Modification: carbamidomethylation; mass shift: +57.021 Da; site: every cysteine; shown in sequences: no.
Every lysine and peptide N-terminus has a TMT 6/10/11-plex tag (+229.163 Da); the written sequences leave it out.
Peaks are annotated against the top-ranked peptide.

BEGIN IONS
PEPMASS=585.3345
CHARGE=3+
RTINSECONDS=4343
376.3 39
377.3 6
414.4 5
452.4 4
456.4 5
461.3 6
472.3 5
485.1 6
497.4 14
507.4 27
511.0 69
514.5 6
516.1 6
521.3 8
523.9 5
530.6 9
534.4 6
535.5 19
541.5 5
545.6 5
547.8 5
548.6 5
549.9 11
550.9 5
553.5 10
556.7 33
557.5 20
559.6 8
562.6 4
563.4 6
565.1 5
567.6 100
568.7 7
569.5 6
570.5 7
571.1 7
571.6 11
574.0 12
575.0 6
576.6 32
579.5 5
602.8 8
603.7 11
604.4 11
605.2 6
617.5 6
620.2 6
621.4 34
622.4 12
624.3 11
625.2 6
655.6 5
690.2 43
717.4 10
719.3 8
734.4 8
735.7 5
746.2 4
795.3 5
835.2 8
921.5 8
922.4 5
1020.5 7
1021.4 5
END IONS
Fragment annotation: 376.3 (y1 +K), 507.4 (y2 +M), 621.4 (y3 +N), 734.4 (y4 +L), 620.2 (b3 +NIY), 719.3 (b4 +V), 921.5 (b6 +SD), 1020.5 (b7 +V), 511.0 (b7²⁺), 567.6 (b8²⁺ +L), 624.3 (b9²⁺ +N), 690.2 (b10²⁺ +M), 604.4 (y3-NH3), 717.4 (y4-NH3), 377.3 (y1 iso1), 622.4 (y3 iso1), 922.4 (b6 iso1), 1021.4 (b7 iso1)
Putative peptide: NIYVSDVLNMK (almost certain)
Chemical formula: C73[13C]8H134N16[15N]2O22S | Cleavages seen: 7 of 10 | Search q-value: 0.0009 | Protein match: LINE-1 type transposase domain-containing protein 1 (L1td1, Q587J6) | Position in protein: 555-565 | Species: Mus musculus

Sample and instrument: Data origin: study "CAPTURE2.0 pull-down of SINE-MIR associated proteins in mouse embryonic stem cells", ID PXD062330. Sample origin: Mus musculus. Sample details: strain: embryonic stem cells; material: cells; extract: CAPTURE2.0 biotin pull-down (biotinylated dCas9 with MIR-targeting sgRNAs). Proteolytic enzyme: trypsin. Peptides were fragmented with CID and the spectra were recorded on Orbitrap Eclipse. Fragment tolerance: 0.5 m/z.